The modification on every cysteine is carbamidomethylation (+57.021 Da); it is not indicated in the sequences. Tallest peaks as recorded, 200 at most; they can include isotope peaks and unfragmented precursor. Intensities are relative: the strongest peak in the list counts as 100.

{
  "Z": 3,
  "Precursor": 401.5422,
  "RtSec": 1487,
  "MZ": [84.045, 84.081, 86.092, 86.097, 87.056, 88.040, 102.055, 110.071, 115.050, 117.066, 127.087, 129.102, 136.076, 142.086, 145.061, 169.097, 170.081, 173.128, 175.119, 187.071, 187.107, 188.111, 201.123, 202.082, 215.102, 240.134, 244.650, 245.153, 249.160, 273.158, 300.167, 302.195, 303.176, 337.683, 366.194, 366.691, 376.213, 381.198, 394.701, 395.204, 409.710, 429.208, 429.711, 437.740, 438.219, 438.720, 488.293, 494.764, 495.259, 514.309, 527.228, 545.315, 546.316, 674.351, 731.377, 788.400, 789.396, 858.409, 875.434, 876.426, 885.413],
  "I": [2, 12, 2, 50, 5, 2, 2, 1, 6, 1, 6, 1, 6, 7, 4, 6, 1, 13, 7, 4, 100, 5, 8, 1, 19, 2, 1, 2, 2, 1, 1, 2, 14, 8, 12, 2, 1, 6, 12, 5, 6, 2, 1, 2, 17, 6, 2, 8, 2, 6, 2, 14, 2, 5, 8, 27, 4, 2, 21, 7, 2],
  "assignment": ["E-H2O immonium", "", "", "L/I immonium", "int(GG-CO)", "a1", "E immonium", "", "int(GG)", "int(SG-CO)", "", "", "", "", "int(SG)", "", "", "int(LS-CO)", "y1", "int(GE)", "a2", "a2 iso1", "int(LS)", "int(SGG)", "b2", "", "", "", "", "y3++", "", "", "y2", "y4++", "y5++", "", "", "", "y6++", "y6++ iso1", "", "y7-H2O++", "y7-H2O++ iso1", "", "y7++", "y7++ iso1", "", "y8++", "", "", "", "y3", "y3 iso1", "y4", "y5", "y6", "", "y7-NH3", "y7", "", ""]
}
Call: DVLSGGEK(gg)QR - near certain
PTMs: a diglycine remnant of ubiquitin on K8; Elemental formula: C48H83N17O19; Theoretical neutral mass: 1201.6051 Da; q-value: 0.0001; Precursor neutral mass: 1201.605 Da

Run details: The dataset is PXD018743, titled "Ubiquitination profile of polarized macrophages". Sample species: Mus musculus. Experimental condition: material: macrophages; treatment: lipopolysaccharide; extract: K-ε-GG ubiquitin remnant peptide enrichment. The protein sample was treated with trypsin for digestion. MS/MS on Q Exactive, fragmentation by HCD.